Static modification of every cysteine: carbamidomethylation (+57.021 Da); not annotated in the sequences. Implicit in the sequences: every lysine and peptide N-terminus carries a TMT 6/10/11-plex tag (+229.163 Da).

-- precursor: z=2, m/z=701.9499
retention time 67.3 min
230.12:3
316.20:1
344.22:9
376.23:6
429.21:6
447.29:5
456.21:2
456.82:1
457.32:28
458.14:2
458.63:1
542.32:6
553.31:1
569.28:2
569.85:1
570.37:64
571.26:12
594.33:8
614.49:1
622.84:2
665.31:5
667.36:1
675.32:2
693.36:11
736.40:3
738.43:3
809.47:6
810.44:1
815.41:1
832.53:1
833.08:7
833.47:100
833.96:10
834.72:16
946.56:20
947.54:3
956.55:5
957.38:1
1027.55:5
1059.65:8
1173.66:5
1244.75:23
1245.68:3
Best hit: NLLPAAFAK
Match probability: 0.99
Monoisotopic mass: 1401.8750 Da; Share of listed intensity explained: 76%; Measured neutral mass: 1401.885 Da; Order taken from the database: none
Annotated peaks: 376.23 y1, 447.29 y2, 594.33 y3, 665.31 y4, 736.40 y5, 833.47 y6, 946.56 y7, 1059.65 y8, 344.22 b1, 457.32 b2, 570.37 b3, 667.36 b4, 738.43 b5, 809.47 b6, 956.55 b7, 1027.55 b8, 553.31 b3-NH3, 316.20 a1, 542.32 a3, 458.14 b2 iso1, 571.26 b3 iso1, 810.44 b6 iso1, 947.54 y7 iso1, 957.38 b7 iso1

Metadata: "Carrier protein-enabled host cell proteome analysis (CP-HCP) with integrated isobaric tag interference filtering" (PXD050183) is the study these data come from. The sample material stems from Escherichia coli. Conditions of this sample: strain: DH5-alpha; material: cell lysate digest; medium: LB broth. The digesting enzyme was trypsin. Recorded with CID fragmentation (instrument: Orbitrap Fusion). Fragment m/z values are accurate only to about 0.5.